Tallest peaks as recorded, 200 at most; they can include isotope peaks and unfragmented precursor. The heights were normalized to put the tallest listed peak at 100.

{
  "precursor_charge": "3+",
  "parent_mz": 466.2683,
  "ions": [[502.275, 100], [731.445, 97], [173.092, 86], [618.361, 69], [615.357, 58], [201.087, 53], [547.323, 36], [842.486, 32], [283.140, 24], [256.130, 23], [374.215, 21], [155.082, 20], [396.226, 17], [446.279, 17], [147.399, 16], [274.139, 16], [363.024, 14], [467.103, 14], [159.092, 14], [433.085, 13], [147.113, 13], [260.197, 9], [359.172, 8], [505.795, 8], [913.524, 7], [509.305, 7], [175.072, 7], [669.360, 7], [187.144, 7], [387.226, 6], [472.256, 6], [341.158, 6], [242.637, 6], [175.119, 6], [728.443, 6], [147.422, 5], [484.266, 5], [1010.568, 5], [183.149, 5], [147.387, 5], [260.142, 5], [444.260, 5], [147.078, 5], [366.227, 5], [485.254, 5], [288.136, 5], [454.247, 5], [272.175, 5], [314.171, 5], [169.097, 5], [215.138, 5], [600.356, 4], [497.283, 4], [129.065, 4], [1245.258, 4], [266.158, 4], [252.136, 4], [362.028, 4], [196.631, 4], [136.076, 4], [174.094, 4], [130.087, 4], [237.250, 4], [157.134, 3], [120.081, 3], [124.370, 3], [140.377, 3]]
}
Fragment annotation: 175.119 y1 +R; 374.215 y3 +AQ; 502.275 y4 +Q; 615.357 y5 +L; 728.443 y6 +L; 842.486 y7 +N; 913.524 y8 +A; 1010.568 y9 +P; 505.795 y9^2; 175.072 b2 +SS; 274.139 b3 +V; 387.226 b4 +L; 669.360 b7 +PAN; 484.266 y4-H2O; 485.254 y4-NH3; 497.283 y9-NH3^2; 256.130 b3-H2O; 147.078 a2; 283.140 internal PAN; 396.226 internal LPAN
Possible peptides:
1) SSVLPANLLQAQR - 99%
Chemical formula: C60H105N19O19; Theoretical neutral mass: 1395.7834 Da; Matched intensity: 37%; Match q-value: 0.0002; Measured neutral mass: 1395.783 Da

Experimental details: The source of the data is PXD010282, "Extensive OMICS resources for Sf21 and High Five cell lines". Species listed for the study: Spodoptera frugiperda and Trichoplusia ni. Protease used: trypsin. Multiply charged fragments may be listed at their singly charged m/z, since the data were charge-deconvoluted.